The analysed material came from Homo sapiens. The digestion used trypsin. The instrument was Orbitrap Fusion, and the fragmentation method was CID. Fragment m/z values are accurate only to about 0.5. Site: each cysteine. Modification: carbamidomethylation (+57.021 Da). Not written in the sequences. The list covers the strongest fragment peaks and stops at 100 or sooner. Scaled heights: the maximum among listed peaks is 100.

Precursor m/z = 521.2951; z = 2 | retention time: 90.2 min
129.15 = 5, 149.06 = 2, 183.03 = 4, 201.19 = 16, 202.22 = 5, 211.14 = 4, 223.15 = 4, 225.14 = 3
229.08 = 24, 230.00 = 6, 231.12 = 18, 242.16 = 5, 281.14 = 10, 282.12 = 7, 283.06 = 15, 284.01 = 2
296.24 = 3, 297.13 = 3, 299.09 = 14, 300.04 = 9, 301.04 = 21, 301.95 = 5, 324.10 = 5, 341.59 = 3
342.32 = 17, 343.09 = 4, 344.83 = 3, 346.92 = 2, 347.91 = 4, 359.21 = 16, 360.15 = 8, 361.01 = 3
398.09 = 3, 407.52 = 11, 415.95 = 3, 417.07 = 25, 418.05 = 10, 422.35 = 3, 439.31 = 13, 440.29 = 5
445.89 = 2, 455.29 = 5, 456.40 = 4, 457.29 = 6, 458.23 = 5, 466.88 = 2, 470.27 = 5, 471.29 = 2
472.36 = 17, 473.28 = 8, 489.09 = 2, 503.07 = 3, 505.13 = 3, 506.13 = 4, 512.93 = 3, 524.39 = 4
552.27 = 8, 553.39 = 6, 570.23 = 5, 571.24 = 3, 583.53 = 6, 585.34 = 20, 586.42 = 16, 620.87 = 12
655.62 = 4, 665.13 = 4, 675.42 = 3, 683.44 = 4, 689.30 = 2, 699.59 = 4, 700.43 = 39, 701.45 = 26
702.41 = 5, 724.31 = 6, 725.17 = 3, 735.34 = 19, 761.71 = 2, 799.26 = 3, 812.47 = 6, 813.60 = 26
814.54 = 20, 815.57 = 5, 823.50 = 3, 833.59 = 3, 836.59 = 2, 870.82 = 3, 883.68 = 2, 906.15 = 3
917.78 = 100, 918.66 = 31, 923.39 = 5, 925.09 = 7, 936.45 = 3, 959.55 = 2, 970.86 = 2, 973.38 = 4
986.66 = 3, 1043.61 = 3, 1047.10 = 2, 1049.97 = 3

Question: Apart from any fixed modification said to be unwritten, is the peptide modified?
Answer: No modification to report.

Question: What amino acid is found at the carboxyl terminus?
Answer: Aspartate [D].

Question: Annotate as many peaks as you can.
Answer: {"y(2)": 231.12, "y(3)": 359.21, "y(4)": 472.36, "y(5)": 585.34, "y(6)": 700.43, "y(7)": 813.60, "y(7)++": 407.52, "b(2)": 229.08, "b(3)": 342.32, "b(4)": 457.29, "b(5)": 570.23, "b(2)-H2O": 211.14, "b(4)-H2O": 439.31, "b(5)-H2O": 552.27, "a(2)": 201.19, "b(4)-H2O isotope": 440.29}

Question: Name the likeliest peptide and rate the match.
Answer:
1) EVIDLLKPD (firm)